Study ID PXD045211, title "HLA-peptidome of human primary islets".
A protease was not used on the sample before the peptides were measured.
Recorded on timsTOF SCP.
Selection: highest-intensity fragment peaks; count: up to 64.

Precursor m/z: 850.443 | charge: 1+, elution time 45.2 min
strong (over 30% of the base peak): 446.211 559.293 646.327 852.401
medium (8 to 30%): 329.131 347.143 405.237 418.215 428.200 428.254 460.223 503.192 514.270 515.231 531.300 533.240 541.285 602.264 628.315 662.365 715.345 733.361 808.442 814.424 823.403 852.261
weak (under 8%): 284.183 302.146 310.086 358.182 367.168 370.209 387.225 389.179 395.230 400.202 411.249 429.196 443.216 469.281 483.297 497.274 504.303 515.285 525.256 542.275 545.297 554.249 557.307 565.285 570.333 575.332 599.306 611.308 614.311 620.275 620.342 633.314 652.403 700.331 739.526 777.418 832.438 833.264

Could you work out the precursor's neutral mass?
Neutral mass: 849.436 Da; formula: (m/z − 1.00728) × 1.

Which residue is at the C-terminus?
Valine (V)

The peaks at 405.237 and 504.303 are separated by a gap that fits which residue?
Subtraction gives 99.066, which matches the residue mass of valine (V) (99.068).

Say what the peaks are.
mz,ion
405.237,y_4
504.303,y_5 +V
575.332,y_6 +A
662.365,y_7 +S
347.143,b_4
446.211,b_5 +V
559.293,b_6 +I
646.327,b_7 +S
733.361,b_8 +S
387.225,y_4-H2O
329.131,b_4-H2O
428.200,b_5-H2O
541.285,b_6-H2O
628.315,b_7-H2O
715.345,b_8-H2O
418.215,a_5
531.300,a_6
832.438,precursor-H2O
429.196,b_5-H2O iso1

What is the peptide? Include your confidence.
GMSAVISSV - 0.99

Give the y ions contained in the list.
y4, y5, y6 and y7.

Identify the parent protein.
E3 ubiquitin-protein ligase RNF139 (RNF139, Q8WU17), residues 293 to 301.

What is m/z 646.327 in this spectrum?
Peak m/z 646.327 -> b_7: the first 7 residues (GMSAVIS), charge 1+.

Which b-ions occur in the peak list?
b4, b5, b6, b7 and b8.